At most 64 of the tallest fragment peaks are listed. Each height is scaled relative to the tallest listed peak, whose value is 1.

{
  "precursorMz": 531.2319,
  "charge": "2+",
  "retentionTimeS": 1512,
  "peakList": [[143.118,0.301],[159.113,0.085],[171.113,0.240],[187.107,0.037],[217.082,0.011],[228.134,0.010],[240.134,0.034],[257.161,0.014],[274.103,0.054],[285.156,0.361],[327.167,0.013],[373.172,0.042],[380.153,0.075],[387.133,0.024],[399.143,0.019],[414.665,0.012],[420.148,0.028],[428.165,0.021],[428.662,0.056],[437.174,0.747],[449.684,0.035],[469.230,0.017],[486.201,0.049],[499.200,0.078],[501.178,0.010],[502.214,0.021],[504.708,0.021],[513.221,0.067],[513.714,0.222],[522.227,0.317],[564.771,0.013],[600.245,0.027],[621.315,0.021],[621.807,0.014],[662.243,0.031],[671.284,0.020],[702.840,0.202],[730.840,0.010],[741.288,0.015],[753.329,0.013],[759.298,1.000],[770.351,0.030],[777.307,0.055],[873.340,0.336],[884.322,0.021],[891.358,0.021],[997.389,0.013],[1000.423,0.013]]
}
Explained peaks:
777.31: y7
891.36: y8
171.11: b2
285.16: b3
671.28: b6
770.35: b7
217.08: y2-18
274.10: y3-18
373.17: y4-18
502.21: y5-18
662.24: y6-18
759.30: y7-18
873.34: y8-18
753.33: b7-17
143.12: a2
257.16: a3
522.23: p-18(2+)
228.13: internal LN
387.13: internal PC(cam)E
486.20: internal PC(cam)EV
501.18: internal NPC(cam)E
Rank 1: GLNPC(cam)EVGTD
Reliability: 90%
Modified residues: carbamidomethylation on C5
Elemental formula: C42H68N12O18S
Calculated monoisotopic mass: 1060.4495 Da
Precursor mass error: -0.3 ppm
Matched intensity: 61%
Cleavages seen: 4 of 9
Observed mass: 1060.449 Da
Order not fixed by the main ion series: G1-L2, P4-E6, G8-D10

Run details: Sample details: run type: standard. Method used for fragmentation: HCD. The sample consists of synthetic peptides.